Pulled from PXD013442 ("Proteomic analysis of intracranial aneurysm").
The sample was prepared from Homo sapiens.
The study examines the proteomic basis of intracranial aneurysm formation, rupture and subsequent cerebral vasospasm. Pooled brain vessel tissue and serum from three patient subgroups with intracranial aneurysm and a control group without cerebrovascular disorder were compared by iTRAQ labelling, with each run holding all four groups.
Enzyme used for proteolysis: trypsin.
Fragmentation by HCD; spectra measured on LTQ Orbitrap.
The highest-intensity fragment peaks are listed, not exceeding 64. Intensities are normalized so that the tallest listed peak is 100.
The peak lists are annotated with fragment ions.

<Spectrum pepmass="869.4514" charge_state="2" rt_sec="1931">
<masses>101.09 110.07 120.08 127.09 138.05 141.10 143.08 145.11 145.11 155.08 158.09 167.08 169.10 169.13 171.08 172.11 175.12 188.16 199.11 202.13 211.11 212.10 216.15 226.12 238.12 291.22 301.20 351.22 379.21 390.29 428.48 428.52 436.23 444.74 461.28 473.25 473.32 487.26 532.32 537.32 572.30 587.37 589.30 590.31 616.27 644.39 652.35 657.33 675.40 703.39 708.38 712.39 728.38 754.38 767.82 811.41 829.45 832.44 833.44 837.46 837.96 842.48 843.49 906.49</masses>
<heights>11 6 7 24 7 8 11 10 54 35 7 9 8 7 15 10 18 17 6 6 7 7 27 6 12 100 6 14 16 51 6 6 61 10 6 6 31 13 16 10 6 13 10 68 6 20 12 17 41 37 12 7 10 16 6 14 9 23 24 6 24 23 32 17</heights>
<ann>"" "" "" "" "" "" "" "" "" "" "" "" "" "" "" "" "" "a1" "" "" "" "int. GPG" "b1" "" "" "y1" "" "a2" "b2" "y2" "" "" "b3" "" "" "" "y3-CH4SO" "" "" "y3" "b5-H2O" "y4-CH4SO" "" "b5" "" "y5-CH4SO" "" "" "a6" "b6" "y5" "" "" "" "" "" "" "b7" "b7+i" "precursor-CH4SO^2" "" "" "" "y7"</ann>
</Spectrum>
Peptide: (+144.10)-AYGPGIEPTGNM(+15.99)VK(+144.10) (99%)
Mods: an iTRAQ 4-plex tag on the N-terminus, oxidation on M12 and an iTRAQ 4-plex tag on K14
Chemical formula: C71[13C]6H124N18[15N]2O23S
Precursor mass error: -7.4 ppm
Matched intensity: 53%
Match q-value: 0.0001
Measured neutral mass: 1736.888 Da
Order not shown by the fragments: P4-G5, P8-T9, G10-N11